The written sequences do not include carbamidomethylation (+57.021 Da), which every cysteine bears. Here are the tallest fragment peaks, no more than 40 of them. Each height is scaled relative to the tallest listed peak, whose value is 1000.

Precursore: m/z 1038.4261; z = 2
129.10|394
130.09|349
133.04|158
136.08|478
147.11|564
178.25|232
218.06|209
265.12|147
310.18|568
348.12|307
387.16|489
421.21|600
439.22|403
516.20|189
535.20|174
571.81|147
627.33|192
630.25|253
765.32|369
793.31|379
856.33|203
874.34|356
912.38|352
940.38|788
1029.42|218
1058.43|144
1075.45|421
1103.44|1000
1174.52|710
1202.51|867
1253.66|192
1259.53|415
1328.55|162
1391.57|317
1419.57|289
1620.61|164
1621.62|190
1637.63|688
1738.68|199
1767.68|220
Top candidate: RDDENYFYVGCW[Dioxidation]EYK (prob. 90%)
Chemical formula: C93H122N22O31S
Monoisotopic mass: 2074.8367 Da
Explained intensity: 89%
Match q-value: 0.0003
Protein's organism: Prevotella intermedia
Order not fixed by the main ion series: R1-D3
Assigned peaks: y1-H2O = 129.10, y1-NH3 = 130.09, imm(C(cam)) = 133.04, imm(Y) = 136.08, y1 = 147.11, int(GC) = 218.06, y2 = 310.18, int(W[Dioxidation]E) = 348.12, b3 = 387.16, y3-H2O = 421.21, y3 = 439.22, b4 = 516.20, int(VGCW[Dioxidation]) = 535.20, b5 = 630.25, a6 = 765.32, b6 = 793.31, y6-H2O = 856.33, y6 = 874.34, a7 = 912.38, b7 = 940.38, p-H2O++ = 1029.42, a8 = 1075.45, b8 = 1103.44, a9 = 1174.52, b9 = 1202.51, b10 = 1259.53, a11 = 1391.57, b11 = 1419.57, b12-NH3 = 1620.61, b12-NH3 13C = 1621.62, b12 = 1637.63

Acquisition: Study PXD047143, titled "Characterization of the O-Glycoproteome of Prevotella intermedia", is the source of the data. Sample organism: Prevotella intermedia ATCC 25611 = DSM 20706. Sample conditions: strain: ATCC 25611. The peptides result from digestion with trypsin. Instrument used: Orbitrap Fusion Lumos.